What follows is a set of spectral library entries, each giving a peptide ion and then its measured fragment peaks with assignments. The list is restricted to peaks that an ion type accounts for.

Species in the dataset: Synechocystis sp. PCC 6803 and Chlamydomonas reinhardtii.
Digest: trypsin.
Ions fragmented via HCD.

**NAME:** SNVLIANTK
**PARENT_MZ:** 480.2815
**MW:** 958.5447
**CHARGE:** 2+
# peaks
202.082 (int. 100) b2
546.323 (int. 48) y5
659.405 (int. 44) y6
433.240 (int. 41) y4
301.150 (int. 16) b3
758.471 (int. 12) y7
362.204 (int. 11) y3
284.125 (int. 11) b3-NH3
Reliability: 99%

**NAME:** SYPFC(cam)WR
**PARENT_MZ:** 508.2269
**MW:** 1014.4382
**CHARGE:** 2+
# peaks
765.348 (int. 100) y5
223.107 (int. 91) a2
668.295 (int. 49) y4
383.178 (int. 37) y5^2+
521.228 (int. 33) y3
217.134 (int. 21) internal PF-CO
136.075 (int. 18) Y immonium
175.119 (int. 7) y1
405.158 (int. 7) internal PFC(cam)
245.127 (int. 6) internal PF
361.198 (int. 5) y2
Reliability: 99%